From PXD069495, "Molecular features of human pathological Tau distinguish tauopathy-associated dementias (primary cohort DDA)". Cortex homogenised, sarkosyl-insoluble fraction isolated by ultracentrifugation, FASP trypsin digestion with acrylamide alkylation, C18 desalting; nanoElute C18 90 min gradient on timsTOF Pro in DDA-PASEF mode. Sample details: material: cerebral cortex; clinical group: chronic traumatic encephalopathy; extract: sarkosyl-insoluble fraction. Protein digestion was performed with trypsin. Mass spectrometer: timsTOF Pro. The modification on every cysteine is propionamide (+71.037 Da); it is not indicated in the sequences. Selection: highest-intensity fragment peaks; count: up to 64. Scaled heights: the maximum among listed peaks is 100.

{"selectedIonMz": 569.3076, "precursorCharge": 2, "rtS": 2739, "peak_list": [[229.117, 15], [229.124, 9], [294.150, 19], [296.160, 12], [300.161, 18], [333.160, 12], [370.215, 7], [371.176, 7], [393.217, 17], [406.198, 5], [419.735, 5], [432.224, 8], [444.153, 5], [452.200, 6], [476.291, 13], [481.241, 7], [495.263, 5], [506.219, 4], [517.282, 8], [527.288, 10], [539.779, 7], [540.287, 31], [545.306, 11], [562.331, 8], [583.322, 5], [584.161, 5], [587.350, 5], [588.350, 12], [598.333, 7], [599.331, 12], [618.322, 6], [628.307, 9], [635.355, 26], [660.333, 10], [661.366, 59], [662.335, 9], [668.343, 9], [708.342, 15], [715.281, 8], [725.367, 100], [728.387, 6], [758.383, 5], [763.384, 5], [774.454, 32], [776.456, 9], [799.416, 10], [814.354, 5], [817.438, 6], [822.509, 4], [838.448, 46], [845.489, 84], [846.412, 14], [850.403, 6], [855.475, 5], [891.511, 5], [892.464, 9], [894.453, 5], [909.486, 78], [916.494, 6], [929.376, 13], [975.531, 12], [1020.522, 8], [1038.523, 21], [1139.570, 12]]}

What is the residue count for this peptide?
10 amino acid residues.

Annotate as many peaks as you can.
294.150 y2+ +M(+15.99)K; 393.217 y3+ +V; 540.287 y4+ +F; 668.343 y5+ +Q; 725.367 y6+ +G; 838.448 y7+ +L; 419.735 y7++; 909.486 y8+ +A; 1038.523 y9+ +E; 229.117 b2+ +VE; 476.291 y4-CH4SO+; 661.366 y6-CH4SO+; 708.342 y6-NH3+; 774.454 y7-CH4SO+; 845.489 y8-CH4SO+; 892.464 y8-NH3+; 1020.522 y9-H2O+; 432.224 GQFV internal

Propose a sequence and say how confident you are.
VEALGQFVM(+15.99)K, probability 0.99